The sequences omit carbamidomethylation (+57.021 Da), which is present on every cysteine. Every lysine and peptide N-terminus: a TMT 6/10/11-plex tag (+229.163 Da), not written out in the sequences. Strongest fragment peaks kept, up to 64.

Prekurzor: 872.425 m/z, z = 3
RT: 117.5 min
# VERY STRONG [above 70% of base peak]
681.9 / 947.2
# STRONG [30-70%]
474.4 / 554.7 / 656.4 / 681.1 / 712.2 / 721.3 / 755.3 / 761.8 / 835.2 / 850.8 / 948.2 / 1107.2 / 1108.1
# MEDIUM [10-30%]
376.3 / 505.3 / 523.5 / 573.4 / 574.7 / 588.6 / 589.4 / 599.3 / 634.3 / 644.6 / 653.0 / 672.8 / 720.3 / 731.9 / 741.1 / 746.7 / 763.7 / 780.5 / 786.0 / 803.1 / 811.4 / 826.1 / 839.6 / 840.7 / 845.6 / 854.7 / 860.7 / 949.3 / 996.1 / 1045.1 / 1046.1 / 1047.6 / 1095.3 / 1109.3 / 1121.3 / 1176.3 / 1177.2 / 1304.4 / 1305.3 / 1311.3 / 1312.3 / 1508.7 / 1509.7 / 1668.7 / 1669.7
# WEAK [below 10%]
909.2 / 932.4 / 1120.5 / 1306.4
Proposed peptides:
- MIVTENQMQGFCPESEEK (0.99)
Formula: C105[13C]8H181N25[15N]2O37S3
Theoretical neutral mass: 2614.2483 Da
Bond coverage: 11 of 17
From protein: P2X purinoceptor 3 (P2RX3, P56373)
Taxon: Homo sapiens
Order taken from the database: M1-V3, T4-Q7, P13-E14
Assigned peaks: 376.3 [y1], 474.4 [y6 2+ or b2], 505.3 [y2], 554.7 [y7 2+], 573.4 [b3], 634.3 [y3], 653.0 [b9 2+], 656.4 [y9 2+], 681.1 [b10 2+], 720.3 [y10 2+], 721.3 [y4], 755.3 [b11 2+], 786.0 [y11 2+], 835.2 [b12 2+], 947.2 [y6], 948.2 [y6 isotope], 1107.2 [y7], 1108.1 [y7 isotope], 1120.5 [b17 2+], 1304.4 [b9], 1311.3 [y9], 1312.3 [y9 isotope], 1508.7 [b11], 1668.7 [b12]

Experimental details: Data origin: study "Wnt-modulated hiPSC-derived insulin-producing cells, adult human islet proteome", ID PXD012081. Origin (species): Homo sapiens. Recorded for this sample: run type: fraction series; material: hiPSC-derived pancreatic endocrine cells and adult pancreatic islets (mixed in TMT pool); extract: basic pH reversed-phase peptide fraction. The peptides come from proteins digested with trypsin. How were the spectra acquired? On Orbitrap Fusion, using CID. The fragment scans are low resolution (about ±0.5 m/z).